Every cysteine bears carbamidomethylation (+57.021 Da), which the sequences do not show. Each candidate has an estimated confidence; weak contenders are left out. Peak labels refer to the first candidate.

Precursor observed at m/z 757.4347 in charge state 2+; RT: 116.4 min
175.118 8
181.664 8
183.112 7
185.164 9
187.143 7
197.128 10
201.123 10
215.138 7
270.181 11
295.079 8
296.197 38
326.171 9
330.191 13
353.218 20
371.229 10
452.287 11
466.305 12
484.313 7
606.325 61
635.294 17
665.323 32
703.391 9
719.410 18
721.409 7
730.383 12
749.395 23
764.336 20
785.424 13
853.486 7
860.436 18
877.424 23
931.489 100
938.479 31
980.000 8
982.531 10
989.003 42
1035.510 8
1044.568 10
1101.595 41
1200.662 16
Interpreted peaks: {"y6": 606.33, "y7": 719.41, "y9": 931.49, "y10": 1044.57, "y11": 1101.60, "y12": 1200.66, "b2": 201.12, "b2-H2O": 183.11, "b3-H2O": 296.20, "b5-H2O": 452.29, "TI-CO internal": 187.14, "TI-H2O internal": 197.13, "TI internal": 215.14, "IVG internal": 270.18, "LPD internal": 326.17, "TIVG internal": 371.23}
Proposed sequence: VTIVGLPDIPGYAAK, almost certain, 99%
Monoisotopic mass: 1512.8552 Da
Share of listed intensity explained: 50%
Bond coverage: 7 of 14
Measured neutral mass: 1512.855 Da
Residues the ladder does not order: V1-T2, P7-D8, P10-K15

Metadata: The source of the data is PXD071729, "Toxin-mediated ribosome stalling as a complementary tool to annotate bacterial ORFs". Origin (species): Mycobacterium tuberculosis H37Rv. For digestion, trypsin was used. Spectra from Orbitrap Eclipse.